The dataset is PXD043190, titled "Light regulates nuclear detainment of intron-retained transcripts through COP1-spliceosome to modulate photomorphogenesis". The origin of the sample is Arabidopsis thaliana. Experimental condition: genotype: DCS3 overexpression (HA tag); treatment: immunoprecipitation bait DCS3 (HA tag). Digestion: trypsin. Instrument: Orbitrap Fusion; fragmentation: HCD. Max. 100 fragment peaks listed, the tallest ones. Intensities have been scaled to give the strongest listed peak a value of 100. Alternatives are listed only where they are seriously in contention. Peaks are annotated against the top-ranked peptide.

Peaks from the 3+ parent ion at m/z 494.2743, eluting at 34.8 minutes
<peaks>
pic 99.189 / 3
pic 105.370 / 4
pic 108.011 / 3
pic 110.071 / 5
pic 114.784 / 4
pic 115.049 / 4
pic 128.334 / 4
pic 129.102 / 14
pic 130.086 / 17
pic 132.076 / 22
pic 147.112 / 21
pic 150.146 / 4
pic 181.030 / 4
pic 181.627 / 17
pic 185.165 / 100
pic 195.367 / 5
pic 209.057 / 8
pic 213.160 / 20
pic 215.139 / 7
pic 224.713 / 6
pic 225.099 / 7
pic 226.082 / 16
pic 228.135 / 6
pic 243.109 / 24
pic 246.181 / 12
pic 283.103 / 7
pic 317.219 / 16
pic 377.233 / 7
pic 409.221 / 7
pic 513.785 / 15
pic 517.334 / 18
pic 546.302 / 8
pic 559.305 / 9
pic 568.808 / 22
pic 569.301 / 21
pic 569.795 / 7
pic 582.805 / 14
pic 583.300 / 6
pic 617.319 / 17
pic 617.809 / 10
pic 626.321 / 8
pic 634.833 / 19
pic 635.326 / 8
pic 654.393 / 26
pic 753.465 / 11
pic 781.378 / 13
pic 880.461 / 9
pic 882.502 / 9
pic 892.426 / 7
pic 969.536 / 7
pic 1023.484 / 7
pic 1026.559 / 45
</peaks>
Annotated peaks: a2 185.165, y10 1026.559, y6 654.393, NQ internal 243.109, y11-H2O 2+ 568.808, y11-NH3 2+ 569.301, y1 147.112, b2 213.160, y12 2+ 634.833, y5 517.334, y1-NH3 130.086, y3 317.219, y10 2+ 513.785, y1-H2O 129.102, b11 2+ 582.805, y2 246.181, y7 753.465, y8 882.502, y12-NH3 2+ 626.321, y9 969.536, y7 2+ 377.233, HS internal 225.099, HSIA internal 409.221, IN internal 228.135, imm H 110.071
Peptide: VINQGSEVHSIAVK
Conf.: secure, 99%
PTMs: none
Elemental formula: C64H109N19O21
Theoretical neutral mass: 1479.8045 Da
Error: -2.3 ppm
Explained intensity: 68%
Backbone bonds with an ion: 10 of 13
Neutral mass: 1479.801 Da
Order taken from the database: V1-I2, N3-Q4, S10-I11